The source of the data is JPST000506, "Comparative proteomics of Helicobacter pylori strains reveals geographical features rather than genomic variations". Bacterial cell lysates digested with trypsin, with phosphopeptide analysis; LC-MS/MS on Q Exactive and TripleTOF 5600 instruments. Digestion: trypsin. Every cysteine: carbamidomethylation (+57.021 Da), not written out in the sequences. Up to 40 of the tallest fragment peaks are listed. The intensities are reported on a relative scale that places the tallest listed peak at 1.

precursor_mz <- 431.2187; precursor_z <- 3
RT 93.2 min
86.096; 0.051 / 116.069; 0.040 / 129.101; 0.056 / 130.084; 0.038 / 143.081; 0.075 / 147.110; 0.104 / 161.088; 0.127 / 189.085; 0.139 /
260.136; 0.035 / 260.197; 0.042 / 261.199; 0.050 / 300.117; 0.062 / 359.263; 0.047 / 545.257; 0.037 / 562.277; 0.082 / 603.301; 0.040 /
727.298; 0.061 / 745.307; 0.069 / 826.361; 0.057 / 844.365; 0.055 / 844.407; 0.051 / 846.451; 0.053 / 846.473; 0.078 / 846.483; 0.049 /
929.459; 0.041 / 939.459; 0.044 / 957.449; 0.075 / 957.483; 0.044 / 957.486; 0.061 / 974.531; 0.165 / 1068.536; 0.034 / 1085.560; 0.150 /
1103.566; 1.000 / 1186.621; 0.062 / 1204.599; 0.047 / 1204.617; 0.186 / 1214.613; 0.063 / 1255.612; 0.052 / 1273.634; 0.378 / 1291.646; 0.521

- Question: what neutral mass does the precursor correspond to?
  1290.634 Da. Working: subtract the proton mass 1.00728 from the m/z, then multiply by 3.

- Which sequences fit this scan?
  * STEQSERDVIK [0.99]

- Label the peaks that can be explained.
  1103.566 is y9, 1291.646 is precursor, 1204.617 is y10, 974.531 is y8, 1085.560 is y9-H2O, 189.085 is b2, 147.110 is y1, 846.473 is y7, 300.117 is b3-H2O, 1186.621 is y10-H2O, 957.486 is y8-NH3, 129.101 is y1-H2O, 86.096 is immonium L/I, 359.263 is y3, 260.197 is y2, 130.084 is y1-NH3

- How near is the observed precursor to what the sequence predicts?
  Error -5.6 ppm vs. calculated m/z 431.2211.

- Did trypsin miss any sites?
  1, on the C-terminal side of R7.

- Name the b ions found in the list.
  b2.